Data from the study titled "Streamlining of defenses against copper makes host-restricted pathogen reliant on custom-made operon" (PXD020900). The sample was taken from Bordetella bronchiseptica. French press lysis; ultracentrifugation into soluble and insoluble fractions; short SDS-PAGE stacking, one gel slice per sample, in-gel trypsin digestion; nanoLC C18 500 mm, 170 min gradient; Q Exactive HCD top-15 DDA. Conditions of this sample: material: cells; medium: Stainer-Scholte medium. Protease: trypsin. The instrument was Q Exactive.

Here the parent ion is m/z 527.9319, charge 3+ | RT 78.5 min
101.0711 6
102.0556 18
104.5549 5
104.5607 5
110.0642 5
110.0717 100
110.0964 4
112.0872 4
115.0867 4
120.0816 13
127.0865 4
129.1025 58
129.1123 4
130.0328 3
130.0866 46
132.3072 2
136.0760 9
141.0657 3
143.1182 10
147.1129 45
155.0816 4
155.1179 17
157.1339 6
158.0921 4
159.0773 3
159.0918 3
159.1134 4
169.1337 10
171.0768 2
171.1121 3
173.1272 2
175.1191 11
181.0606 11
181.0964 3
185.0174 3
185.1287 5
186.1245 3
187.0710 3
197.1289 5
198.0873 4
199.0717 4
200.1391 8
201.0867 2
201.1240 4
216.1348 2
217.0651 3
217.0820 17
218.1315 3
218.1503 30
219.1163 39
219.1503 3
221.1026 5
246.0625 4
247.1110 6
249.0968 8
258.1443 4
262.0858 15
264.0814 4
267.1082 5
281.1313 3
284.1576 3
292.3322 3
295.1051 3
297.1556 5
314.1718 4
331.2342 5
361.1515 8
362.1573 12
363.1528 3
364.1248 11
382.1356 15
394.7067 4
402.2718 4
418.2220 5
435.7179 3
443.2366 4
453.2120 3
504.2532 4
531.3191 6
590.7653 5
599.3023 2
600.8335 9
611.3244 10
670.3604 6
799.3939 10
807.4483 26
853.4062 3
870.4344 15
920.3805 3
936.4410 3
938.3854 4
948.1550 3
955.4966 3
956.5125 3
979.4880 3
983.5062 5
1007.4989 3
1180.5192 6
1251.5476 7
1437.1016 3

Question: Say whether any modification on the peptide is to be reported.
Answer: The answer is no.

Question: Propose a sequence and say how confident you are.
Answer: {"DEHPRDTSLEALAK": "99%"}

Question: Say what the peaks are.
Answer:
102.06,immonium E
110.07,immonium H
112.09,immonium R-NH3
129.10,y1-H2O
129.11,immonium R
130.09,y1-NH3
147.11,y1
200.14,y2-H2O
201.12,y2-NH3
217.08,a2
218.15,y2
314.17,internal LEA
331.23,y3
364.12,b3-H2O
382.14,b3
402.27,y4
531.32,y5
590.77,b10++
600.83,y11++
920.38,b8-H2O
1180.52,b10

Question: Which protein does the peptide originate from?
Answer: Beta-ketoadipyl-CoA thiolase (BB2014, A0A0H3LL38), residues 224 to 237.

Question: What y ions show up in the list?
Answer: y1, y2, y3, y4, y5 and y11.

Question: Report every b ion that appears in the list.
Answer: b3 and b10.